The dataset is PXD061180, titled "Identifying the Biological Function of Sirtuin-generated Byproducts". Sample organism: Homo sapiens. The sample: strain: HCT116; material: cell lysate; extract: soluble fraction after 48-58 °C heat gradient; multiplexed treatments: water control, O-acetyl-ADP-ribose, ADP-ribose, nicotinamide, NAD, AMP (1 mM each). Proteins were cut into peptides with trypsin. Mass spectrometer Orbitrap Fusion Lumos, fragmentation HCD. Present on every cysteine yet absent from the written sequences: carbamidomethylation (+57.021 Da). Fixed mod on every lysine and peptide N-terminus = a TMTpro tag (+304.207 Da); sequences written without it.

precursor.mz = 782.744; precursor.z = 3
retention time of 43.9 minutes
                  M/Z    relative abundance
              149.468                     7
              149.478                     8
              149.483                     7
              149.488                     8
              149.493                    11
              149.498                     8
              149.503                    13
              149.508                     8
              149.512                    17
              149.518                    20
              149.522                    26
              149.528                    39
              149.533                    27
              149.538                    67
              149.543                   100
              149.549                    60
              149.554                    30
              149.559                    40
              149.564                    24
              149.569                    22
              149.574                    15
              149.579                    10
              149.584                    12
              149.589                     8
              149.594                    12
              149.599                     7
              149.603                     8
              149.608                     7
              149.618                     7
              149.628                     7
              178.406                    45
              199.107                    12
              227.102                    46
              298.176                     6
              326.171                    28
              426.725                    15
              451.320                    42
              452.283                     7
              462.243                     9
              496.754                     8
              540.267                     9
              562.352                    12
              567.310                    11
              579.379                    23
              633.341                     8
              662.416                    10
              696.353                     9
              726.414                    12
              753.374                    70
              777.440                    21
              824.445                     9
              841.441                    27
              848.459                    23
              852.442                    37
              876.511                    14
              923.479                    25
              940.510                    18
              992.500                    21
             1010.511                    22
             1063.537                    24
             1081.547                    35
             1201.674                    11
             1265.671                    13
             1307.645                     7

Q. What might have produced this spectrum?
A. FDEGVASAPEVVDM[Oxidation]QK
Reliability: secure, 99%
Also possible: none

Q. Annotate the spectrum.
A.
326.171: int PEV
451.320: y1
452.283: b1
462.243: y5-17(2+)
540.267: int PEVVD
562.352: y2-17
567.310: b2
579.379: y2
633.341: y8(2+)
662.416: y3-64
696.353: b3
726.414: y3
753.374: b4
777.440: y4-64
824.445: a5
841.441: y4
852.442: b5
876.511: y5-64
923.479: b6
940.510: y5
992.500: b7-18
1010.511: b7
1063.537: b8-18
1081.547: b8
1201.674: y8-64
1265.671: y8
1307.645: b10